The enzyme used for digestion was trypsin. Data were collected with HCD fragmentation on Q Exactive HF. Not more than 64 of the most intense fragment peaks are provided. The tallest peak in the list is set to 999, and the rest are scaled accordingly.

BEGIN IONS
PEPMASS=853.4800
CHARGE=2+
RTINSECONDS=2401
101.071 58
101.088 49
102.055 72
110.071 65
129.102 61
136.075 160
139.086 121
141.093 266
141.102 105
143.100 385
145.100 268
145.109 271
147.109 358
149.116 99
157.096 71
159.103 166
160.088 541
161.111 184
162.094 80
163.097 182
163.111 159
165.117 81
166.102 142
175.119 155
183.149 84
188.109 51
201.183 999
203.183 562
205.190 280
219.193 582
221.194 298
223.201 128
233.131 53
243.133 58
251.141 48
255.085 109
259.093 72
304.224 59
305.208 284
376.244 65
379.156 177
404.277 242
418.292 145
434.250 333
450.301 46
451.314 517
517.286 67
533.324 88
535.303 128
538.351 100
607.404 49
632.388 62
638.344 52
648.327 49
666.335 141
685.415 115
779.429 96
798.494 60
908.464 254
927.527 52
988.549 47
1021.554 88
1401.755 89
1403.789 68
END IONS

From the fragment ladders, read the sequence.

With a charge of 2+, the precursor at m/z 853.4800 amounts to 1704.945 Da as a neutral molecule.

Reading from the C-terminal end, the y series starts at water plus a proton (19.018):
y1 451.314: +432.296 = K(+304.21)
y2 538.351: +87.037 = S
y3 685.415: +147.064 = F
y4 798.494: +113.079 = L/I
y5 927.527: +129.033 = E
What is left from the last y ion to MH+: 778.43 = a stretch of undetermined residues

b series, N-terminal end first, starting from the mass of a proton (1.007):
b1 434.250: +433.243 = tentatively E, after taking off the terminal +304.21
b2 535.303: +101.053 = T
b3 666.335: +131.032 = M
b4 779.429: +113.094 = L/I
b5 908.464: +129.035 = E
b6 1021.554: +113.090 = L/I
Interval from the last b ion to the full peptide (MH+ less H2O): 666.39 = a stretch of undetermined residues

Sequence with mass gaps: [gap 433.243]TMLELFSK[iTRAQ8plex]. L = Leu or Ile.

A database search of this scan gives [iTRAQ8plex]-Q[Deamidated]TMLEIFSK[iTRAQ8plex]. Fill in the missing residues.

433.243: [iTRAQ8plex]-Q[Deamidated], 433.248 by calculation
Calculated mass 1704.958 Da; observed 1704.945 Da.

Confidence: confident
Peak assignments:
ion	m/z
immonium E	102.055
whole tag	305.208
b1	434.250
y1	451.314
b2-18	517.286
b2	535.303
y2	538.351
a3	638.344
b3-18	648.327
b3	666.335
y3	685.415
b4	779.429
y4	798.494
b5	908.464
y5	927.527
b6	1021.554